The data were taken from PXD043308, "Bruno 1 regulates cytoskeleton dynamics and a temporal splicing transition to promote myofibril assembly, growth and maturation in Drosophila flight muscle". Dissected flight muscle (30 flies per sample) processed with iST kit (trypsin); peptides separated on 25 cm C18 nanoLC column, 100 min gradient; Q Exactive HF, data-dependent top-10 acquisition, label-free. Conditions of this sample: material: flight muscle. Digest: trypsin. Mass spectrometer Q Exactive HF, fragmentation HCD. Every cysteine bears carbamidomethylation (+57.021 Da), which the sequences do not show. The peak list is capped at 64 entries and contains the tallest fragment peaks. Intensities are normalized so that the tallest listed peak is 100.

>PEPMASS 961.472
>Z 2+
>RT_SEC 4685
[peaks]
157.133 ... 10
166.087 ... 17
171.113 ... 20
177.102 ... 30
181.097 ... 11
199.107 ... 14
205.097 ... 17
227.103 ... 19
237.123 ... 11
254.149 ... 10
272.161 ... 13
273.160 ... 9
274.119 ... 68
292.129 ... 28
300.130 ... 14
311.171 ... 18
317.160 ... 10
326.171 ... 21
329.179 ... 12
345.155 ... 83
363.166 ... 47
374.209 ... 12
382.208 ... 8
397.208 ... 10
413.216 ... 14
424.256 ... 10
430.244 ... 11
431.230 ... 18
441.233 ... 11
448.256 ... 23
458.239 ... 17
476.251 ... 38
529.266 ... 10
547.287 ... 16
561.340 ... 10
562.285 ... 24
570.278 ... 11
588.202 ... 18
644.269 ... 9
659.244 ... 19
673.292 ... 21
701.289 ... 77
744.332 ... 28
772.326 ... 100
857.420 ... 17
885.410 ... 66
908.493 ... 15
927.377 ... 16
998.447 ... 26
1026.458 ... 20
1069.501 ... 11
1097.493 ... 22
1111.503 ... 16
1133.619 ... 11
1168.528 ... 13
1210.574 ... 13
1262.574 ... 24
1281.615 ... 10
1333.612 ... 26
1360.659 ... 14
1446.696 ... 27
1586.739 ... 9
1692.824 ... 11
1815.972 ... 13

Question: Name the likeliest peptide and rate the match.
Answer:
  GFSAILAGDYDHLPEVAF: 0.99

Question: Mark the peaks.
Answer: 166.087 y1; 177.102 a2; 205.097 b2; 237.123 y2; 254.149 internal SAI-H2O; 272.161 internal SAI; 274.119 b3-H2O; 292.129 b3; 326.171 internal PEV; 345.155 b4-H2O; 363.166 b4; 397.208 internal PEVA; 448.256 a5; 458.239 b5-H2O; 476.251 b5; 562.285 y5; 1262.574 y11; 1333.612 y12; 1360.659 b13; 1446.696 y13; 1586.739 b15

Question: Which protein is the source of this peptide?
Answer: ATP synthase subunit beta, mitochondrial (ATPsynbeta, Q05825), residues 467 to 484 (shared; other genes: 1).

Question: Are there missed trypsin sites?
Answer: Zero missed sites.